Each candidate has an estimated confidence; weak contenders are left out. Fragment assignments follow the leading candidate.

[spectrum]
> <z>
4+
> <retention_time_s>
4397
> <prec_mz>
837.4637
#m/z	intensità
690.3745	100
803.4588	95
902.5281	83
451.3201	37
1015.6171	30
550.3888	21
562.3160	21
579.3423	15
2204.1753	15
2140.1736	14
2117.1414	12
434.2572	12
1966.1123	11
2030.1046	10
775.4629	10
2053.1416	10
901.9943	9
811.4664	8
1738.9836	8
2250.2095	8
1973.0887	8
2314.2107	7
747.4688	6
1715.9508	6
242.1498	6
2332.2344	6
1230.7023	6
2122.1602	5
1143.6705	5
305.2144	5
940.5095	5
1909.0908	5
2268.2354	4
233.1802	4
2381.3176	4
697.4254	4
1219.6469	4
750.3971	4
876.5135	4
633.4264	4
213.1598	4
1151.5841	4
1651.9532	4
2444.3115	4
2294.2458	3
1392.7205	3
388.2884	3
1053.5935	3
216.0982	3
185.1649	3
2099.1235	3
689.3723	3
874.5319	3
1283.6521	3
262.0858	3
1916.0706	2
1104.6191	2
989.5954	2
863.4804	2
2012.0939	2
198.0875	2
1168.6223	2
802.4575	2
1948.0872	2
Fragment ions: 690.3745 (b3), 803.4588 (b4), 902.5281 (b5), 451.3201 (y1), 1015.6171 (b6), 550.3888 (y2), 562.3160 (b2), 2204.1753 (y15), 2140.1736 (y15-CH4SO), 2117.1414 (y14), 434.2572 (b1), 1966.1123 (y13-CH4SO), 2030.1046 (y13), 775.4629 (a4), 2053.1416 (y14-CH4SO), 901.9943 (y10^2), 811.4664 (y4), 1738.9836 (y10-CH4SO), 1973.0887 (y12), 2314.2107 (y16-H2O), 747.4688 (y4-CH4SO), 1715.9508 (y9), 242.1498 (int QI), 2332.2344 (y16), 1230.7023 (b8), 1143.6705 (b7), 305.2144 (cleaved tag), 940.5095 (y5), 1909.0908 (y12-CH4SO), 2268.2354 (y16-CH4SO), 2381.3176 (y17-CH4SO), 697.4254 (y3), 1219.6469 (y8-CH4SO), 750.3971 (int SK(+304.21)DD), 876.5135 (y5-CH4SO), 633.4264 (y3-CH4SO), 213.1598 (int IV), 1151.5841 (y7-NH3), 1651.9532 (y9-CH4SO), 2294.2458 (b16), 1053.5935 (y6), 216.0982 (int QS), 185.1649 (int IV-CO), 2099.1235 (y14-H2O), 874.5319 (a5), 1283.6521 (y8), 262.0858 (int NM(+15.99)), 1916.0706 (y11), 1104.6191 (y7-CH4SO), 989.5954 (y6-CH4SO), 2012.0939 (y13-H2O), 198.0875 (int QS-H2O), 1168.6223 (y7)
Suggested sequence: (+304.21)-EQQIVIQSSGGLSK(+304.21)DDIENM(+15.99)VK(+304.21), 99%
Formula: C125[13C]21H247N31[15N]6O48S
Error: -0.4 ppm
Bond coverage: 21 of 21
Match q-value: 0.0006
Stretches of unproven order: none

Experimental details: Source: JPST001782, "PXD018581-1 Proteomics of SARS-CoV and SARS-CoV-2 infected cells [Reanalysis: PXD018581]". Conditions of this sample: organism: Homo sapiens; strain: H1299; material: cells. The protease here was trypsin. Tandem mass spectra were obtained on Q Exactive HF-X.